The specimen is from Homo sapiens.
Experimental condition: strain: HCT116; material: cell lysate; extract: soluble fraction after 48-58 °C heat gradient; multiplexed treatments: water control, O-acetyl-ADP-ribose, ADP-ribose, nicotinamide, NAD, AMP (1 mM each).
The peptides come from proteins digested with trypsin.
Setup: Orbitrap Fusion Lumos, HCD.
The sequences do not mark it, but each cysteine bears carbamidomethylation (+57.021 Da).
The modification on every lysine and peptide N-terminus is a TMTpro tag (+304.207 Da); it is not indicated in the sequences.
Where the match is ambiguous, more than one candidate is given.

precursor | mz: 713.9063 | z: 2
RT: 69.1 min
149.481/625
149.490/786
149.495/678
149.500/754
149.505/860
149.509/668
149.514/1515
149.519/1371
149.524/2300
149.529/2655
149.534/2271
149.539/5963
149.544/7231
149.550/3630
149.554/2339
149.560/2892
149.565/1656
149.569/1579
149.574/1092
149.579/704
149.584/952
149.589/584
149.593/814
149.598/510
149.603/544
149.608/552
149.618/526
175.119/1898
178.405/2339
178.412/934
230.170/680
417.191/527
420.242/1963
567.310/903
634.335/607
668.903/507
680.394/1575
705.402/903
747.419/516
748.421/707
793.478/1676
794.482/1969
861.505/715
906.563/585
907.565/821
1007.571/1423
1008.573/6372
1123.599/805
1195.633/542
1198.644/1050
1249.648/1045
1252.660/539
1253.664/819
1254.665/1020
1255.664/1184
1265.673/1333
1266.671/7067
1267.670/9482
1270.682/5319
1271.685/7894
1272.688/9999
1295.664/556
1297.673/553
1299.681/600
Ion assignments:
| m/z | ion |
|---|---|
| 175.119 | y1 +R |
| 634.335 | y5 |
| 747.419 | y6 +I |
| 1007.571 | y8 +FI |
| 420.242 | b1 +D |
| 567.310 | b2 +F |
| 680.394 | b3 +I |
| 793.478 | b4 +I |
| 906.563 | b5 +L |
| 417.191 | y3-NH3 |
Leading candidate: DFIILSCVR (90%)
PTMs: only the fixed ones | Calculated monoisotopic mass: 1425.7975 Da | Matched intensity: 9% | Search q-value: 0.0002 | Source protein: Regulator of nonsense transcripts 1 (UPF1, Q92900) | Protein positions: 846-854 | Organism: Homo sapiens | Measured neutral mass: 1425.798 Da